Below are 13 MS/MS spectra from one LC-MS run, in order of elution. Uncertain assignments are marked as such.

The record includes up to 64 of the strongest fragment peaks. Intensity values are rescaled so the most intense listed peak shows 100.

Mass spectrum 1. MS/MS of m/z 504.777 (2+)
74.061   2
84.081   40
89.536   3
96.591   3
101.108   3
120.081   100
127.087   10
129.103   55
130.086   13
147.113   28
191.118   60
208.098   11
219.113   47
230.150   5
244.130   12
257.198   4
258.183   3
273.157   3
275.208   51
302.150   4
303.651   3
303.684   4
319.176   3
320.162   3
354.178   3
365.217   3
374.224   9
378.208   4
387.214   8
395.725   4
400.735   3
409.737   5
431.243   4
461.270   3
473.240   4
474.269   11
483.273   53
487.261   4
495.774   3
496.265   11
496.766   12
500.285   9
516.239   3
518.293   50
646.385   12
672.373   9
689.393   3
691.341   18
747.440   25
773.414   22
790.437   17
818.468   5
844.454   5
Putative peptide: FATK(carb)GADKK, strong, 90%
Calculated mass: 1007.5400 Da | Residues the ladder does not order: A6-D7
Peak annotations: 147.113 is y1 | 275.208 is y2 | 461.270 is y4 | 518.293 is y5 | 689.393 is y6 | 790.437 is y7 | 395.725 is y7^2 | 431.243 is y8^2 | 219.113 is b2 | 320.162 is b3 | 129.103 is y1-H2O | 130.086 is y1-NH3 | 257.198 is y2-H2O | 258.183 is y2-NH3 | 500.285 is y5-H2O | 672.373 is y6-NH3 | 773.414 is y7-NH3 | 387.214 is y7-NH3^2 | 844.454 is y8-NH3 | 302.150 is b3-H2O | 191.118 is a2 | 495.774 is parent-H2O^2 | 496.265 is parent-NH3^2 | 244.130 is int. DK | 273.157 is int. TK(carb) | 74.061 is immonium T | 84.081 is immonium K-NH3 | 101.108 is immonium K | 120.081 is immonium F | 496.766 is parent-NH3^2 iso1

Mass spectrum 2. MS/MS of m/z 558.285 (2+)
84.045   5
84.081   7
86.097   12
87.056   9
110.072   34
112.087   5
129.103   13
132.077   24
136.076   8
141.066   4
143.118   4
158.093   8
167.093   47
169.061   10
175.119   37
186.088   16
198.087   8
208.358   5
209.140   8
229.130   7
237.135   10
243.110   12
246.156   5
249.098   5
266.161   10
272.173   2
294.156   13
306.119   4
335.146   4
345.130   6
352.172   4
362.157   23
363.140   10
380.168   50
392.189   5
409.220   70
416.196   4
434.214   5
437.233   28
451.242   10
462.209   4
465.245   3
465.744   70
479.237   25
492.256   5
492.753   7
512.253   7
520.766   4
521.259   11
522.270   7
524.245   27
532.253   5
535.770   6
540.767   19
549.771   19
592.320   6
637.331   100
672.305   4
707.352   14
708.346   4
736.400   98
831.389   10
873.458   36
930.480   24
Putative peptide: GQH(cam)VIDYAR, moderate, 70%; alternatively none of these, very weak, 30%
Peak annotations: 175.119 is y1 | 246.156 is y2 | 409.220 is y3 | 524.245 is y4 | 637.331 is y5 | 736.400 is y6 | 930.480 is y7 | 465.744 is y7^2 | 186.088 is b2 | 380.168 is b3 | 479.237 is b4 | 592.320 is b5 | 707.352 is b6 | 229.130 is y2-NH3 | 392.189 is y3-NH3 | 520.766 is y8-H2O^2 | 521.259 is y8-NH3^2 | 169.061 is b2-NH3 | 362.157 is b3-H2O | 363.140 is b3-NH3 | 462.209 is b4-NH3 | 158.093 is a2 | 352.172 is a3 | 451.242 is a4 | 549.771 is parent-NH3^2 | 266.161 is int. H(cam)V-CO | 294.156 is int. H(cam)V | 522.270 is int. H(cam)VID | 84.045 is immonium Q-NH3 | 86.097 is immonium L/I | 110.072 is immonium H | 112.087 is immonium R-NH3 | 136.076 is immonium Y

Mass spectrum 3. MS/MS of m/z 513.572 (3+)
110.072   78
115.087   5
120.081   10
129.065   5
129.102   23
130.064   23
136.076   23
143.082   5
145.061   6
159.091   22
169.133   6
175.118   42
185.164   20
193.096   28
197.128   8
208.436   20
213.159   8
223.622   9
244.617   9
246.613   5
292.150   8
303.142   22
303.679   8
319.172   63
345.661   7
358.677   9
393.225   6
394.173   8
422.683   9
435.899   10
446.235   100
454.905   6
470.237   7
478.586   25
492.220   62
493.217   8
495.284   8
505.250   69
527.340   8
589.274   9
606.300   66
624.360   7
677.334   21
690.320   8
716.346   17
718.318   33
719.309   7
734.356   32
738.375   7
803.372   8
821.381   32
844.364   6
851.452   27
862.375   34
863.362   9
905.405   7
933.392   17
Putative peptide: (cam)-YRDPESGATWSGR, weak, 40%; alternatively YRD(cam)PESGATWSGR, very weak, 30%; alternatively none of these, very weak, 30%
The peaks do not settle the modification site.
Peak annotations (first sequence): 175.118 is y1 | 319.172 is y3 | 505.250 is y4 | 606.300 is y5 | 677.334 is y6 | 734.356 is y7 | 821.381 is y8 | 492.220 is b3 | 246.613 is b3^2 | 589.274 is b4 | 718.318 is b5 | 862.375 is b7 | 933.392 is b8 | 244.617 is y4-NH3^2 | 716.346 is y7-H2O | 358.677 is y7-H2O^2 | 803.372 is y8-H2O | 394.173 is b6-H2O^2 | 844.364 is b7-H2O | 422.683 is b7-H2O^2 | 193.096 is a1 | 690.320 is a5 | 905.405 is a8 | 129.065 is int. GA | 145.061 is int. SG | 136.076 is immonium Y | 159.091 is immonium W

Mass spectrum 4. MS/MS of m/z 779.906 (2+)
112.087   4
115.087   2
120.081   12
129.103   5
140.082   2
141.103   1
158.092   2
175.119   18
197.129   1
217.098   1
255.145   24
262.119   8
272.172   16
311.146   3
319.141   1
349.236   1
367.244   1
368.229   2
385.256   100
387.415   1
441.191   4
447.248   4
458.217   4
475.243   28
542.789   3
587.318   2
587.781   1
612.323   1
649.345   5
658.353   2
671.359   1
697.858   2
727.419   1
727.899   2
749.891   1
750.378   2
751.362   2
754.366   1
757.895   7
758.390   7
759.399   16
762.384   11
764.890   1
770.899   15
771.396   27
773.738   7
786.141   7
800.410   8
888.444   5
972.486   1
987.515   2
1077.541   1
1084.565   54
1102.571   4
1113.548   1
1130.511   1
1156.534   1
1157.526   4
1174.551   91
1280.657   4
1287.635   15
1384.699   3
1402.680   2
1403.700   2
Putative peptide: none found

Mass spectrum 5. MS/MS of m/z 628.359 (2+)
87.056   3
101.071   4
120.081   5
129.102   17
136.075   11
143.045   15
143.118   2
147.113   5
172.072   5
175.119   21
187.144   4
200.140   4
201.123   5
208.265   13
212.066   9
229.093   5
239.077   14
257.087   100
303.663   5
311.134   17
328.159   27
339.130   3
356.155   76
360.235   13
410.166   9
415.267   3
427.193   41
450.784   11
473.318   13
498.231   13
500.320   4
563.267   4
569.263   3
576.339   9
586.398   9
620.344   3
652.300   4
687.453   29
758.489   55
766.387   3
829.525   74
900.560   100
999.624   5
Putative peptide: (fo)-GGNVAAATLIGKR, strong, 85%; alternatively none of these, very weak, 15%
Calculated mass: 1254.7044 Da | Residues the ladder does not order: G1-G2, G11-K12
Peak annotations: 175.119 is y1 | 360.235 is y3 | 473.318 is y4 | 586.398 is y5 | 687.453 is y6 | 758.489 is y7 | 829.525 is y8 | 415.267 is y8^2 | 900.560 is y9 | 450.784 is y9^2 | 999.624 is y10 | 500.320 is y10^2 | 143.045 is b2 | 257.087 is b3 | 356.155 is b4 | 427.193 is b5 | 498.231 is b6 | 569.263 is b7 | 239.077 is b3-H2O | 339.130 is b4-NH3 | 410.166 is b5-NH3 | 652.300 is b8-H2O | 229.093 is a3 | 328.159 is a4 | 172.072 is int. GN | 87.056 is immonium N

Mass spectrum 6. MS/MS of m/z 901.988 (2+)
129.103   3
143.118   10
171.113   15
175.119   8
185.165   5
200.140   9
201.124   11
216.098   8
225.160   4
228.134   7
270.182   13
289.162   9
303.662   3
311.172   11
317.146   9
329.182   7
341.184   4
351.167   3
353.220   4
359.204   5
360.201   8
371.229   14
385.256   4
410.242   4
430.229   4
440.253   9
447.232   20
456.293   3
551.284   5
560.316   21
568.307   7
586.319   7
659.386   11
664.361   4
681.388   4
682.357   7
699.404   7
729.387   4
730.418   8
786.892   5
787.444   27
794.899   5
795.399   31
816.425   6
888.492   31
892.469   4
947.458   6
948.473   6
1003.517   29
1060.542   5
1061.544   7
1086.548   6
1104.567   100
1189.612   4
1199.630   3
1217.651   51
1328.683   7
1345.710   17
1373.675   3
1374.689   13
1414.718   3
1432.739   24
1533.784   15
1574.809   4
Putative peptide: no reliable match

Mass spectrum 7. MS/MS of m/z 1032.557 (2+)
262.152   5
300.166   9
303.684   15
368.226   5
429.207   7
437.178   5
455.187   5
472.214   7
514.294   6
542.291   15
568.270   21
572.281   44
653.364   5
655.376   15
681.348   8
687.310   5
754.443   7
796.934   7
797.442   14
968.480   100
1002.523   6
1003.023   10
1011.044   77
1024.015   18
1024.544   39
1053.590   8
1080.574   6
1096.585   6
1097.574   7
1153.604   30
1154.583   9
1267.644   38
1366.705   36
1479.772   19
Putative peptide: AGK(carb)GDIIVNGKPIADYFSR, strong, 90%
Calculated mass: 2063.0800 Da | Residues the ladder does not order: A1-K3, G4-D5, P12-A14, Y16-F17, S18-R19
Peak annotations: 262.152 is y2 | 572.281 is y4 | 687.310 is y5 | 968.480 is y8 | 1096.585 is y9 | 1153.604 is y10 | 1267.644 is y11 | 1366.705 is y12 | 1479.772 is y13 | 796.934 is y14^2 | 300.166 is b3 | 472.214 is b5 | 797.442 is b8 | 455.187 is b5-NH3 | 568.270 is b6-NH3 | 681.348 is b7-NH3 | 1024.015 is parent-NH3^2

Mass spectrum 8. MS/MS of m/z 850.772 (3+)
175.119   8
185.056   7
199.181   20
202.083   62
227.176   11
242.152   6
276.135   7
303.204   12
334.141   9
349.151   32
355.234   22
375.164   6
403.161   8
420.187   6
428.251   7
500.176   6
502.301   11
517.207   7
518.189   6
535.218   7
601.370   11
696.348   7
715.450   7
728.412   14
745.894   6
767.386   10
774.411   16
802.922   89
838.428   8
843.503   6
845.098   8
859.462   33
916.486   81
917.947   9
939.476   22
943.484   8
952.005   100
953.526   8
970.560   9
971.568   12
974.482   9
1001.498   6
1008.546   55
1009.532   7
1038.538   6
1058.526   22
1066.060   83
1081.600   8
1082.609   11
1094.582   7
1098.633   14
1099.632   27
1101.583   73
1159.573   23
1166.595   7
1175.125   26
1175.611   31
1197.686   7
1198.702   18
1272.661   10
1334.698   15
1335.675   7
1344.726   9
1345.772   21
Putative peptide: SNFADLANIGGRPAGAVTAAC(pam)FLSR, very weak, 35%; alternatively SNFADIANIGGRPAGAVTAAC(pam)FLSR, very weak, 35%; alternatively none of these, very weak, 30%
The I/L forms fit the peaks equally well.
Peak annotations (first sequence): 175.119 is y1 | 696.348 is y5 | 767.386 is y6 | 838.428 is y7 | 939.476 is y8 | 1038.538 is y9 | 1166.595 is y11 | 1334.698 is y13 | 745.894 is y14^2 | 774.411 is y15^2 | 802.922 is y16^2 | 859.462 is y17^2 | 916.486 is y18^2 | 952.005 is y19^2 | 1008.546 is y20^2 | 1066.060 is y21^2 | 1101.583 is y22^2 | 1175.125 is y23^2 | 202.083 is b2 | 349.151 is b3 | 420.187 is b4 | 535.218 is b5 | 943.484 is y19-NH3^2 | 185.056 is b2-NH3 | 403.161 is b4-NH3 | 517.207 is b5-H2O | 518.189 is b5-NH3 | 845.098 is parent-NH3^3 | 334.141 is int. FAD

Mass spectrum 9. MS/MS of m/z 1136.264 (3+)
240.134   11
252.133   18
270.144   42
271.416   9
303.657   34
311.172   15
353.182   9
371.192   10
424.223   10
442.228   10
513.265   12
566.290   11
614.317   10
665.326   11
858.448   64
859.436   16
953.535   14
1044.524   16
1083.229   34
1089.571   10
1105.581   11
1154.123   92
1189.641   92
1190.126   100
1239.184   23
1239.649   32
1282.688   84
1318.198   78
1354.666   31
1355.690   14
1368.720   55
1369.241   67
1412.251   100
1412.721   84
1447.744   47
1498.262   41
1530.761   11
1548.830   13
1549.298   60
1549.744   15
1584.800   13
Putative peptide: AAPATTASTASVAPASGVK(me)TALNPAAAWPFPTGSRP, weak, 55%; alternatively none of these, weak, 45%
Peak annotations: 614.317 is y6 | 858.448 is y8 | 1044.524 is y9 | 1354.666 is y13 | 1105.581 is y22^2 | 1154.123 is y23^2 | 1189.641 is y24^2 | 1239.184 is y25^2 | 1282.688 is y26^2 | 1318.198 is y27^2 | 1368.720 is y28^2 | 1412.251 is y29^2 | 1447.744 is y30^2 | 1498.262 is y31^2 | 1548.830 is y32^2 | 240.134 is b3 | 311.172 is b4 | 513.265 is b6 | 1355.690 is b16 | 1412.721 is b17 | 1239.649 is y12-H2O | 566.290 is b7-H2O | 252.133 is int. PAT-H2O | 270.144 is int. PAT | 371.192 is int. PATT | 442.228 is int. PATTA

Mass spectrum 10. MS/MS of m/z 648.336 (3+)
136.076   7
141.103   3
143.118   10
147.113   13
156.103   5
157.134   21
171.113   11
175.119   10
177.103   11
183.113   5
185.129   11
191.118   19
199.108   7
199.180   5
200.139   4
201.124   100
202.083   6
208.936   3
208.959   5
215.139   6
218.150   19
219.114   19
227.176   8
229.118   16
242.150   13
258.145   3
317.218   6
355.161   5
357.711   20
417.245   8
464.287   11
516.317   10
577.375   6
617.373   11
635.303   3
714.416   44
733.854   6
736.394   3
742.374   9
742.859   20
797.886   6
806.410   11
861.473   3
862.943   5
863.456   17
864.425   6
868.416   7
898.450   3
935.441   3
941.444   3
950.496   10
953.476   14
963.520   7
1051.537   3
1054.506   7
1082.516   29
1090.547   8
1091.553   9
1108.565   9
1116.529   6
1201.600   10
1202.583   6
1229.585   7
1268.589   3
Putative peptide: FALQTLAADEFPTVAQAK with a sodium ion in place of a proton (+21.982 Da) (unlocalised), strong, 90%
Peak annotations: 147.113 is y1 | 218.150 is y2 | 417.245 is y4 | 516.317 is y5 | 617.373 is y6 | 714.416 is y7 | 357.711 is y7^2 | 861.473 is y8 | 635.303 is y12^2 | 742.374 is y14^2 | 806.410 is y15^2 | 862.943 is y16^2 | 898.450 is y17^2 | 219.114 is b2 | 953.476 is b9 | 1082.516 is b10 | 1229.585 is b11 | 200.139 is y2-H2O | 201.124 is y2-NH3 | 733.854 is y14-NH3^2 | 797.886 is y15-NH3^2 | 935.441 is b9-H2O | 191.118 is a2 | 143.118 is int. VA-CO | 157.134 is int. AL-CO | 171.113 is int. VA | 185.129 is int. AL | 199.108 is int. PT | 215.139 is int. TL | 242.150 is int. LQ

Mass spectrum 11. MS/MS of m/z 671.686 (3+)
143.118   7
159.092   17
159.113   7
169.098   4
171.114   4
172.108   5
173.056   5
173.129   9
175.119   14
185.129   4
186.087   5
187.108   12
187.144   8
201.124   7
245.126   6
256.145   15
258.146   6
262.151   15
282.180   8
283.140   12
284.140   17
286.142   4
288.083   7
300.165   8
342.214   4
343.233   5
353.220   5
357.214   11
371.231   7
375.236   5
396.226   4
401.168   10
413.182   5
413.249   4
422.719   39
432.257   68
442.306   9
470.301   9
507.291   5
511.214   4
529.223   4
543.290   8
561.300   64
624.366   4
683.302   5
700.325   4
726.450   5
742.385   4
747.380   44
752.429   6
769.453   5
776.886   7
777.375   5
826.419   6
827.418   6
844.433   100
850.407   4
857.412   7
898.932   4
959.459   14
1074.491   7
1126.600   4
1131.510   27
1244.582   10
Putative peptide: VSLGIK(carb)QLGDDPWEGISR, strong, 90%
Calculated mass: 2012.0327 Da | Residues the ladder does not order: V1-S2, L3-G4, K6-Q7
Peak annotations: 175.119 is y1 | 262.151 is y2 | 375.236 is y3 | 432.257 is y4 | 561.300 is y5 | 747.380 is y6 | 844.433 is y7 | 422.719 is y7^2 | 959.459 is y8 | 1074.491 is y9 | 1131.510 is y10 | 1244.582 is y11 | 187.108 is b2 | 357.214 is b4 | 470.301 is b5 | 769.453 is b7 | 245.126 is y2-NH3 | 543.290 is y5-H2O | 826.419 is y7-H2O | 169.098 is b2-H2O | 282.180 is b3-H2O | 624.366 is b6-NH3 | 752.429 is b7-NH3 | 159.113 is a2 | 442.306 is a5 | 143.118 is int. LG-CO | 171.114 is int. LG | 173.056 is int. GD | 173.129 is int. SL-CO | 201.124 is int. SL | 256.145 is int. PW-CO | 258.146 is int. SLG | 284.140 is int. PW | 286.142 is int. LGD | 288.083 is int. GDD | 300.165 is int. K(carb)Q | 342.214 is int. GIK(carb) | 371.231 is int. SLGI | 401.168 is int. LGDD | 413.182 is int. PWE | 413.249 is int. IK(carb)Q | 159.092 is immonium W | 827.418 is y7-H2O iso1

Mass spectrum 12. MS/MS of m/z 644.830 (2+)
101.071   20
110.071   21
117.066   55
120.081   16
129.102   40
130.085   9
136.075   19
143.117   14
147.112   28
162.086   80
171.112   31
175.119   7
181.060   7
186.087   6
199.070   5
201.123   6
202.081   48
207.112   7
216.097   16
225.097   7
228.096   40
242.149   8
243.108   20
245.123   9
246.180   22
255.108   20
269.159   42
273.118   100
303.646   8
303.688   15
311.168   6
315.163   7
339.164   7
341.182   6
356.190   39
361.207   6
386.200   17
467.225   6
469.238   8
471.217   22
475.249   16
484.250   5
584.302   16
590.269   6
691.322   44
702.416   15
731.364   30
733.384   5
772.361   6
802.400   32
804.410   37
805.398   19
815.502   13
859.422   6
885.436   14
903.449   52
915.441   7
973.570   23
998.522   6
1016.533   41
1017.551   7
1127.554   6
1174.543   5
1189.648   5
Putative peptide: (cam)-SQLTAFLDSHL, moderate, 70%; alternatively none of these, very weak, 30%
Peak annotations: 269.159 is y2 | 356.190 is y3 | 471.217 is y4 | 584.302 is y5 | 731.364 is y6 | 802.400 is y7 | 903.449 is y8 | 1016.533 is y9 | 273.118 is b2 | 386.200 is b3 | 885.436 is y8-H2O | 998.522 is y9-H2O | 1127.554 is y10-NH3 | 255.108 is b2-H2O | 469.238 is b4-H2O | 915.441 is b8-H2O | 117.066 is a1 | 245.123 is a2 | 225.097 is int. SH | 242.149 is int. QL | 101.071 is immonium Q | 110.071 is immonium H | 120.081 is immonium F

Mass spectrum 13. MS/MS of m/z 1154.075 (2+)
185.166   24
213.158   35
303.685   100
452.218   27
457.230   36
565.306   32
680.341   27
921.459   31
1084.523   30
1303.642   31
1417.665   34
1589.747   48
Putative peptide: VIEDLFTADFAYLQDLYNR isolated at M+1, strong, 90%
Calculated mass: 2305.1267 Da | Residues the ladder does not order: V1-I2, E3-D4, L5-F6, T7-A8, D9-A11, L13-Q14, Y17-R19
Peak annotations: 452.218 is y3 | 565.306 is y4 | 680.341 is y5 | 921.459 is y7 | 1084.523 is y8 | 1417.665 is y11 | 1589.747 is y13 | 213.158 is b2 | 457.230 is b4 | 185.166 is a2

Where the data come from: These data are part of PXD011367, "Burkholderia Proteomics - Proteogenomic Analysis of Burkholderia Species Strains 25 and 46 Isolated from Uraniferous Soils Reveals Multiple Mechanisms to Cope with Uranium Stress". This one is from Burkholderia sp. H5.7(2011). Sample details: strain: SRS-46; genome: SAMN08567954; material: cells; treatment: untreated (no uranium); dose: 0 µM uranium; time: 1 day; medium: 4 M medium with 0.04% yeast extract. Proteins were subjected to digestion with trypsin. The spectra were recorded on Q Exactive.